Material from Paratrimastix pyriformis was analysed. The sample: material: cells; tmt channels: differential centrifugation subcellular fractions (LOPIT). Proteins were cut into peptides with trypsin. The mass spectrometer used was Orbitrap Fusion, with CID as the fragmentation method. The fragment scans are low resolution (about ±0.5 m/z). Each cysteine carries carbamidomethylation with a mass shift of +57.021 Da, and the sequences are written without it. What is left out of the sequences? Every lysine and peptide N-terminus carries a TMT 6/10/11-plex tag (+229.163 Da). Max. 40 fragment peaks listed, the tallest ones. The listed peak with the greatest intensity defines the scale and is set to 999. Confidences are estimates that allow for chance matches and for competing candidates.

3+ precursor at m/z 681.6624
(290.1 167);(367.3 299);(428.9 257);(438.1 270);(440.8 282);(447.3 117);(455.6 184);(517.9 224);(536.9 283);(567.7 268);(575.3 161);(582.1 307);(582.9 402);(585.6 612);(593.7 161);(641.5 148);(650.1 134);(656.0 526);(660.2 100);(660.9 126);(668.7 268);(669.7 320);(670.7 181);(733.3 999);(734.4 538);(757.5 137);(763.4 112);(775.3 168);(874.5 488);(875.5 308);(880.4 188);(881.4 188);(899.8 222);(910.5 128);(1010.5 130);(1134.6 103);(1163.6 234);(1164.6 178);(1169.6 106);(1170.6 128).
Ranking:
#1 SLDETVCEFPENFAR, 80%
Peaks accounted for: y6 at 733.3, y6^2 at 367.3, y7 at 880.4, y7^2 at 440.8, y9 at 1169.6, y9^2 at 585.6, b5 at 775.3, b6 at 874.5, b7^2 at 517.9, b8 at 1163.6, b8^2 at 582.1, b9^2 at 656.0, b13^2 at 899.8, b5-H2O at 757.5, y6 M+1 at 734.4, b6 M+1 at 875.5, b8 M+1 at 1164.6